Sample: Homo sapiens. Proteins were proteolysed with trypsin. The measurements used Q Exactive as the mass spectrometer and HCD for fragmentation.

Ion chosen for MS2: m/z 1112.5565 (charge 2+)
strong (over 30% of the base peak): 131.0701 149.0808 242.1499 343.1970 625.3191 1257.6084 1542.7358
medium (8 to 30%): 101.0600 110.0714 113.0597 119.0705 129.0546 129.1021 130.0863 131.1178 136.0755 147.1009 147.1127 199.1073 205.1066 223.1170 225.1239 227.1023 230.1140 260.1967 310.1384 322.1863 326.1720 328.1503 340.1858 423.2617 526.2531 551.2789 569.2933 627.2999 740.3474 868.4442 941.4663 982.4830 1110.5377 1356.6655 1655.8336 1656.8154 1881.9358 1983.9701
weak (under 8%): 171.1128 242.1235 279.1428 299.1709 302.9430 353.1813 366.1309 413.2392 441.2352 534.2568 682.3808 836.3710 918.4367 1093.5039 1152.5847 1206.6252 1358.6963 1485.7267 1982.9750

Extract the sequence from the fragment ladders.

The neutral mass calculated from the precursor m/z 1112.5565 and charge 2+ is 2223.098 Da.

Beginning at water plus a proton (19.018), read the y ions from the C-terminus:
y1 147.1127: +128.0949 = K
y2 260.1967: +113.0840 = L/I
y3 423.2617: +163.0650 = Y
y5 625.3191: +202.0574 = a gap that could be D + S
y6 740.3474: +115.0283 = D
y8 982.4830: +242.1356 = a gap that could be E + L/I, or K + N
y9 1110.5377: +128.0547 = Q
y10 1257.6084: +147.0707 = F
y12 1485.7267: +228.1183 = a gap that could be D + L/I, or E + V
y13 1542.7358: +57.0091 = G
y14 1655.8336: +113.0978 = L/I
y16 1881.9358: +226.1022 = a gap that could be E + P
y17 1982.9750: +101.0392 = T
MH+ - last y ion: 241.13 = a gap that could be L/I + Q

Start at 1.007 (a proton) and follow the b series from the N-terminus:
b2 242.1499: +241.1426 = a gap that could be L/I + Q
b3 343.1970: +101.0471 = T
b5 569.2933: +226.0963 = a gap that could be E + P
b6 682.3808: +113.0875 = L/I
b? 868.4442: +186.0634 = a gap that could be W, or A + D, or E + G
b? 1356.6655: +488.2213 = unidentified residues

The complement of y 1485.7267 lies 129.06 from b 868.4442: E
The complement of y 1257.6084 lies 99.06 from b 868.4442: V
The complement of y 982.4830 lies 114.04 from b 1356.6655: N
The complement of y 740.3474 lies 128.10 from b 1356.6655: K

So far the sequence reads {241.1426}T{226.0963}LGEVFQNKD{202.0574}YLK, with masses in place of the unread parts. L stands for leucine or isoleucine, which have the same mass.

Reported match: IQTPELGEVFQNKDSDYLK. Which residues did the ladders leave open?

IQ accounts for the 241.1426 gap (calc. 241.143).
PE accounts for the 226.0963 gap (calc. 226.095).
SD accounts for the 202.0574 gap (calc. 202.059).
The whole peptide comes to 2223.106 Da, against 2223.098 measured.

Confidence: 99%
Fragment assignments: 129.10 y1-H2O; 130.09 y1-NH3; 136.08 imm. Y; 147.11 y1; 171.11 LG internal; 199.11 TP internal; 225.12 b2-NH3; 227.10 PE internal; 230.11 QT internal; 242.15 b2; 260.20 y2; 310.14 TPE-H2O internal; 326.17 b3-NH3; 328.15 TPE internal; 340.19 PEL internal; 343.20 b3; 366.13 SDY internal; 423.26 y3; 441.24 TPEL internal; 526.25 PELGE internal; 551.28 b5-H2O; 569.29 b5; 625.32 y5; 682.38 b6; 740.35 y6; 868.44 b8; 941.47 y16²⁺; 982.48 y8; 1093.50 y9-NH3; 1110.54 y9; 1257.61 y10; 1356.67 b12; 1485.73 y12; 1542.74 y13; 1655.83 y14; 1881.94 y16; 1982.98 y17; 1983.97 y17 isotope